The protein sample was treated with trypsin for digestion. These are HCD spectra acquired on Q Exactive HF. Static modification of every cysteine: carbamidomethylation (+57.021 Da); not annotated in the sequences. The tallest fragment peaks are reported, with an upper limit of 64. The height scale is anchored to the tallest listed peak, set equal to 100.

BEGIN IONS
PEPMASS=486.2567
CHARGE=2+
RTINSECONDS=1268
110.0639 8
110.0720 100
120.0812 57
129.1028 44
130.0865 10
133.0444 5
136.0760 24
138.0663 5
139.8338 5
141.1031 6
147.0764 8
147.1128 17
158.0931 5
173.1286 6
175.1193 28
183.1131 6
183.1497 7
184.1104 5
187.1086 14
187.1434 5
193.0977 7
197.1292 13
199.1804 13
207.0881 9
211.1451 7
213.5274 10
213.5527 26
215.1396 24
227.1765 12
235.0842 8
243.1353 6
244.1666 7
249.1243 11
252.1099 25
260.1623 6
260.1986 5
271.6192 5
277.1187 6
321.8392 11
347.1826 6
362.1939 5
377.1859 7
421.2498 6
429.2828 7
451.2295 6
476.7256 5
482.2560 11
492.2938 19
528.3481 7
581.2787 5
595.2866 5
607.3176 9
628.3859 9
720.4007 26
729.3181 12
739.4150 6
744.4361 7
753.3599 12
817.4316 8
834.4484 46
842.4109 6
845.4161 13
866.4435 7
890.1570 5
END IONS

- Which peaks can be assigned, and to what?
  y1 +R 175.1193
y4 +AFV 492.2938
y5 +D 607.3176
y6 +L 720.4007
y7 +N 834.4484
b2 +HN 252.1099
y1-NH3 158.0931
b2-NH3 235.0842
b3-H2O 347.1826
imm(H) 110.0720
imm(F) 120.0812

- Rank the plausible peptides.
  HNLDAFVR, probability 0.99

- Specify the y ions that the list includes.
  y1, y4, y5, y6 and y7.

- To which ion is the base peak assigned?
  The ion imm(H) accounts for m/z 110.0720: the immonium ion of histidine.

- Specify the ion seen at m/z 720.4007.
  The signal at m/z 720.4007 corresponds to y6, namely the last 6 residues (LDAFVR), charge 1+.